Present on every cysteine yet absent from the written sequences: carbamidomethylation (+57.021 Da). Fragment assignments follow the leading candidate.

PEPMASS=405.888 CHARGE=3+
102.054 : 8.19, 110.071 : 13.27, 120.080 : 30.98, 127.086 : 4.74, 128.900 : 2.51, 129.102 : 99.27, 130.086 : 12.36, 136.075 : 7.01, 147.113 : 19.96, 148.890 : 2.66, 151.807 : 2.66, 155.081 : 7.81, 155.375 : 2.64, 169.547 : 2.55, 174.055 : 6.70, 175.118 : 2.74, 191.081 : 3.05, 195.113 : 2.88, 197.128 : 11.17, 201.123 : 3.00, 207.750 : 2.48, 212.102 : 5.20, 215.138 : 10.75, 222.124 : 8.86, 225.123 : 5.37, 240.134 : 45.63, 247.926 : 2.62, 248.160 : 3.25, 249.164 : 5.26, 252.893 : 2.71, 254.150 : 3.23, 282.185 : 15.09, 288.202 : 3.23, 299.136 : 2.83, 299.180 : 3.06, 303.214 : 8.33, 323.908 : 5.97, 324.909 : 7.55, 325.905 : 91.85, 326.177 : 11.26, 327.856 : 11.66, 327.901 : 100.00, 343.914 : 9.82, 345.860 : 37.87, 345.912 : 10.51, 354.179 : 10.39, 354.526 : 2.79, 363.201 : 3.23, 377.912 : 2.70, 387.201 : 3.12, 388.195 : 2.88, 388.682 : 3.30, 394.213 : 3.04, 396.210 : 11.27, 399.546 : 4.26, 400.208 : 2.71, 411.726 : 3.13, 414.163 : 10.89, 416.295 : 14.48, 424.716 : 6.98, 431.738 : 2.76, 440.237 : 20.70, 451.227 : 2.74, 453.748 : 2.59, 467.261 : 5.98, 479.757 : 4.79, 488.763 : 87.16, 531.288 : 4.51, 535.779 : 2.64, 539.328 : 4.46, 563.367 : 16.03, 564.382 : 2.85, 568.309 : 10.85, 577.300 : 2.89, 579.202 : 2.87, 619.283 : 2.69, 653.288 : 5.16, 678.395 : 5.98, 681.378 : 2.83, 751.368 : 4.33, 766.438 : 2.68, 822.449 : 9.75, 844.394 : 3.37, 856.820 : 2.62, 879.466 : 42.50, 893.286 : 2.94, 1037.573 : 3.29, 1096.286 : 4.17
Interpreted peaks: 147.113 [y1]; 303.214 [y2]; 416.295 [y3]; 563.367 [y4]; 282.185 [y4 2+]; 678.395 [y5]; 822.449 [y7]; 411.726 [y7 2+]; 879.466 [y8]; 440.237 [y8 2+]; 488.763 [y9 2+]; 326.177 [y9 3+]; 240.134 [b2]; 394.213 [b4]; 451.227 [b5]; 653.288 [b7]; 129.102 [y1-H2O]; 130.086 [y1-NH3]; 479.757 [y9-H2O 2+]; 222.124 [b2-H2O]; 400.208 [prec-NH3 3+]; 212.102 [int. PGG]; 299.136 [int. PGGS]; 414.163 [int. PGGSD]; 120.080 [immonium F]
Assignment: (-17.03)-QKPGGSDFLRK (99%)
Elemental formula: C54H86N16O16; Theoretical neutral mass: 1214.6408 Da; Share of listed intensity explained: 48%; Observed mass: 1214.642 Da

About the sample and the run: The specimen is from Homo sapiens. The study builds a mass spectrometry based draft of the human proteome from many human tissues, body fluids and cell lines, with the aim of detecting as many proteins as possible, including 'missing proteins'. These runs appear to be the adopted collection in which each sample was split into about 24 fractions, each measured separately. Dissociation method: HCD.